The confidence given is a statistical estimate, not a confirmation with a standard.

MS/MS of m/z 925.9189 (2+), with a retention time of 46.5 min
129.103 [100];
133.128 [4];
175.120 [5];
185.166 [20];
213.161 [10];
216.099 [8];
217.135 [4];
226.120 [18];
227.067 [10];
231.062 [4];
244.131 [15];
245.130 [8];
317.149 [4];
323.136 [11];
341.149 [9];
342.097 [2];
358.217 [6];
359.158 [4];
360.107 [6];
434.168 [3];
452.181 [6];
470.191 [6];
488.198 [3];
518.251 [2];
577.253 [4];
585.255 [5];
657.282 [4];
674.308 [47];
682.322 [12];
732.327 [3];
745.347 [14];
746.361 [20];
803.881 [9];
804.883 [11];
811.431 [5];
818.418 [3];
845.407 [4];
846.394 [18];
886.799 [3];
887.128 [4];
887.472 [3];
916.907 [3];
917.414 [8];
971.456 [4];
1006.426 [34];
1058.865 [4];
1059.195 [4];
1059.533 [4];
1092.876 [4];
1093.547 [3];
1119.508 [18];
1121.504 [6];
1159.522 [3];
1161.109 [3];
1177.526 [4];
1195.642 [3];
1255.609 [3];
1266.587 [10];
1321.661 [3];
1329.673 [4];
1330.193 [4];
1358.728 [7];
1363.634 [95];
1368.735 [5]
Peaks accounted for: {"175.120": "y1 +R", "577.253": "y5", "674.308": "y6 +P", "745.347": "y7 +A", "846.394": "y8 +T", "1006.426": "y9 +C(cam)", "1119.508": "y10 +L", "1266.587": "y11 +F", "1363.634": "y12 +P", "682.322": "y12 2+", "746.361": "y13 2+ +K", "803.881": "y14 2+ +D", "360.107": "b3 +(ac)-SDD", "488.198": "b4 +K", "585.255": "b5 +P", "732.327": "b6 +F", "845.407": "b7 +L", "1177.526": "b10 +C(cam)TA", "657.282": "y6-NH3", "227.067": "b2-H2O", "342.097": "b3-H2O", "470.191": "b4-H2O", "1159.522": "b10-H2O", "916.907": "parent-H2O 2+", "917.414": "parent-NH3 2+", "217.135": "PF-CO internal", "226.120": "APG internal", "231.062": "DD internal", "244.131": "DK internal", "245.130": "PF internal", "358.217": "PFL internal", "359.158": "DDK internal"}
Sequences that fit:
- (ac)-SDDKPFLC(cam)TAPGC(cam)GQR, 0.99
Modified residues: acetylation on the N-terminus, carbamidomethylation on C8 and carbamidomethylation on C13
Formula: C76H119N23O27S2
Calculated mass: 1849.8087 Da
Error: +7.8 ppm
Backbone bonds with an ion: 11 of 15
From protein: Cyclic AMP-dependent transcription factor ATF-2 (ATF2, P15336)
Taxon: Homo sapiens
Precursor neutral mass: 1849.823 Da
Order not fixed by the main ion series: S1-D2, G12-Q15

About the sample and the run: The sample derives from Homo sapiens. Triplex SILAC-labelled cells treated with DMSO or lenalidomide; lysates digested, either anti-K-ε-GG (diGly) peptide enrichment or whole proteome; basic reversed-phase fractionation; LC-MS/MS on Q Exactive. Sample details: extract: whole proteome; method: triplex SILAC (light/medium/heavy), basic reversed-phase fractionation, Q Exactive; silac mix: light DMSO, medium lenalidomide 1 uM, heavy lenalidomide 10 uM; fraction: 21. The experiment used HCD for fragmentation.